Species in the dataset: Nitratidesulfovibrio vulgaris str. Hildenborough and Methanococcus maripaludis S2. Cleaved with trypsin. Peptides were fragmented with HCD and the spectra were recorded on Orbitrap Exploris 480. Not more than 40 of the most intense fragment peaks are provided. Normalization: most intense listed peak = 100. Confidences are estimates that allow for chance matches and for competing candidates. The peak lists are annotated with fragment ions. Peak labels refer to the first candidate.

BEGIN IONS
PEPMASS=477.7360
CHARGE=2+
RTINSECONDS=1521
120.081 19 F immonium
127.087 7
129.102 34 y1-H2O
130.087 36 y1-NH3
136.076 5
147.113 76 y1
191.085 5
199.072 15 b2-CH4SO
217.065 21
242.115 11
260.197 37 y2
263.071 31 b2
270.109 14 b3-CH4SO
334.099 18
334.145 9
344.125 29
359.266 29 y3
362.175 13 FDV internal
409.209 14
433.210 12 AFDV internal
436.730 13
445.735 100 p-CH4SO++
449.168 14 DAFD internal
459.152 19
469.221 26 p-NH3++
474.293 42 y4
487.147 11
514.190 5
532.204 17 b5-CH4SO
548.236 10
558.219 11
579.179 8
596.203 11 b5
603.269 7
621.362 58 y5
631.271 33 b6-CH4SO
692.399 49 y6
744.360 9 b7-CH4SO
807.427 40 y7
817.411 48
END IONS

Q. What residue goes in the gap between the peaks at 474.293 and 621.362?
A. Taking the difference yields 147.069, in agreement with phenylalanine (F), residue mass 147.068.

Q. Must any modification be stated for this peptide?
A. Yes, it has oxidation on M1.

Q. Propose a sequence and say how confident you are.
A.
- M[Oxidation]DAFDVIK	very strong, 99%

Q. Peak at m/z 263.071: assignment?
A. m/z 263.071 is identified as b2, representing the first 2 residues (MD), charge 1+.